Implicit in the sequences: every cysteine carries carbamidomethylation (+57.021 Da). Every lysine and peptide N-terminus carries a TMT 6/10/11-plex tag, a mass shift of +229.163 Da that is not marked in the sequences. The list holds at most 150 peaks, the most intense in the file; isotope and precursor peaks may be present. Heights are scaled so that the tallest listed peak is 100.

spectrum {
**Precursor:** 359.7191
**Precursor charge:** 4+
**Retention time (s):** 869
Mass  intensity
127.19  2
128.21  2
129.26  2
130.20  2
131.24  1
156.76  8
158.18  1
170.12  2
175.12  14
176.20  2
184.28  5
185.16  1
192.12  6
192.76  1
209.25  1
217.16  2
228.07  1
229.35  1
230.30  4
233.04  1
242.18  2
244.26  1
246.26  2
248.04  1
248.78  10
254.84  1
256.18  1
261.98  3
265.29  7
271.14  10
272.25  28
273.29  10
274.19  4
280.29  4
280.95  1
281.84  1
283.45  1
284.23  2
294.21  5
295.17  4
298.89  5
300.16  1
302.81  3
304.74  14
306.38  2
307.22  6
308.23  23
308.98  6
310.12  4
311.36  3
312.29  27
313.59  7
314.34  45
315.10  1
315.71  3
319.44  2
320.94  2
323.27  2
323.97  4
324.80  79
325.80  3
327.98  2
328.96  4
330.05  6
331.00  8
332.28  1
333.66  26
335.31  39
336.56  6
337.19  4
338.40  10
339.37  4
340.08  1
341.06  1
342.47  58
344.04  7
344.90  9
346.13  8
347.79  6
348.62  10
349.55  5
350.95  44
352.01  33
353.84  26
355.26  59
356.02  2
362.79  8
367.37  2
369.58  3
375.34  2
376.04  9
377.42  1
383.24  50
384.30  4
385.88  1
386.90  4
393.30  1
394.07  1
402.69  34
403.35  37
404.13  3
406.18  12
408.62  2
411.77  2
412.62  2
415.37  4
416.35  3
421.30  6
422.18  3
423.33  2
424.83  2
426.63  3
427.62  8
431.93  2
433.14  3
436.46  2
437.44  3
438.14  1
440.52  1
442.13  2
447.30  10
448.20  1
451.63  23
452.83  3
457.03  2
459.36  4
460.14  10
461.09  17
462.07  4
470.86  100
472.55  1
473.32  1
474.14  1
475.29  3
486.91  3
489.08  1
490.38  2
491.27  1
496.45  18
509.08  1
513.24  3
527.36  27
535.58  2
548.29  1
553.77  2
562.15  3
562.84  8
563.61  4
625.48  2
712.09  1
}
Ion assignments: [(175.12, "y1 +R"), (312.29, "y2 +H"), (156.76, "y2++"), (383.24, "y3 +A"), (470.86, "y6++ +KTV"), (314.34, "y6+++"), (367.37, "b1 +H"), (496.45, "b2 +E"), (248.78, "b2++"), (427.62, "b3++ +K"), (527.36, "b5++ +TV"), (355.26, "p-H2O++++"), (384.30, "y3 iso1")]
Putative peptide: HEKTVAHR
How sure: 0.95
Chemical formula: C57[13C]8H108N18[15N]2O16
Calculated monoisotopic mass: 1434.8461 Da
Cleavages seen: 6 of 7
Organism: Mus musculus
Measured neutral mass: 1434.847 Da
Order not shown by the fragments: T4-V5

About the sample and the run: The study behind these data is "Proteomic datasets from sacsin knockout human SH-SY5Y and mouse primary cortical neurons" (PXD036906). In terms of species, the sample is from Mus musculus. Digestion was done with trypsin. Fragmentation: CID. Fragment m/z values are accurate only to about 0.5.